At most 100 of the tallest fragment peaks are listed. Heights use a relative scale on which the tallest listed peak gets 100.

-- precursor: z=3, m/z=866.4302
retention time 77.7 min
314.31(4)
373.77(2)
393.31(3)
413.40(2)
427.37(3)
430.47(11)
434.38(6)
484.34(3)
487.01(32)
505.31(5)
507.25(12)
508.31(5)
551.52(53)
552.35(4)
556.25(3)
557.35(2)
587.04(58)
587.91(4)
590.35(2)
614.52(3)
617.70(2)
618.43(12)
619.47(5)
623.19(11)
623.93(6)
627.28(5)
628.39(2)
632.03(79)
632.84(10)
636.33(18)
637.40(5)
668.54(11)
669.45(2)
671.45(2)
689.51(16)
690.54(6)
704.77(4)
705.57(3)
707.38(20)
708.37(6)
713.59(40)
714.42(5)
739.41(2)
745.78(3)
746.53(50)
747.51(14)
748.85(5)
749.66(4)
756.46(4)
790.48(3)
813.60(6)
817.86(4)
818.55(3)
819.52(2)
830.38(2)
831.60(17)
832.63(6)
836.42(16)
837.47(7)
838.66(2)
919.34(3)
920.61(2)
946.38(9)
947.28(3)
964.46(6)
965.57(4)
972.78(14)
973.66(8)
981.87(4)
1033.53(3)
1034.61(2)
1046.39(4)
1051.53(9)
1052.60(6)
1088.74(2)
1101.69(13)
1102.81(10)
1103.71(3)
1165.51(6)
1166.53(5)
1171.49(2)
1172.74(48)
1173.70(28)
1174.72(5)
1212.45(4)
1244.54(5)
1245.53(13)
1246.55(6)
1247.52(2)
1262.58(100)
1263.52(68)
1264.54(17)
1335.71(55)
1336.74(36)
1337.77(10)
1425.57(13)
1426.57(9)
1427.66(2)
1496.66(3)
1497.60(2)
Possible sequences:
* (+304.21)-EALAGLLEAYPNSQEAENW(+31.99)R 90%
PTMs: an iTRAQ 8-plex tag on the N-terminus and dioxidation on W19
Molecular formula: C106[13C]7H173N30[15N]O39
Monoisotopic mass: 2596.2712 Da
Matched intensity: 83%
Backbone bonds with an ion: 18 of 19
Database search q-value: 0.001
Source protein: Microtubule-actin cross-linking factor 1 (Macf1, D3ZHV2)
Ions assigned: y10 = 1262.58, y10^2+ = 632.03, y10 iso1 = 1263.52, b9^2+ = 587.04, b10 = 1335.71, b8^2+ = 551.52, b5 = 746.53, b9 = 1172.74, y11^2+ = 713.59, b10 iso1 = 1336.74, b7^2+ = 487.01, b9 iso1 = 1173.70, y5 = 707.38, y4 = 636.33, a6 = 831.60, b4 = 689.51, y6 = 836.42, b5 iso1 = 747.51, b7 or b16-H2O^2+ = 972.78, b8 = 1101.69, y11 = 1425.57, y10-NH3 = 1245.53, b3 = 618.43, y3 = 507.25, b6^2+ = 430.47, b10^2+ = 668.54, b8 iso1 = 1102.81, y8 = 1051.53, y11 iso1 = 1426.57, y6 iso1 = 837.47, y10-NH3 iso1 = 1246.55, y9 = 1165.51, b4 iso1 = 690.54, b1 = 434.38, y7 = 964.46, y13^2+ = 813.60, y5 iso1 = 708.37, y8 iso1 = 1052.60, b2 = 505.31, y12^2+ = 748.85, y10-H2O = 1244.54, y3 iso1 = 508.31, y9 iso1 = 1166.53, y4 iso1 = 637.40, b3 iso1 = 619.47, y7 iso1 = 965.57, y2 = 393.31, y8-H2O = 1033.53, y12 = 1496.66, y12 iso1 = 1497.60, y8-H2O iso1 = 1034.61

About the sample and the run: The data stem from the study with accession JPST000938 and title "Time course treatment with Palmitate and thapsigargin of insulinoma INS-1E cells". The sample derives from Rattus rattus. Recorded for this sample: material: INS-1E insulinoma cells; strain: INS-1E. Proteins were digested with trypsin. Spectra were acquired by CID fragmentation; the instrument was LTQ Orbitrap Velos. Fragment masses are of low resolution, good to about 0.5 m/z.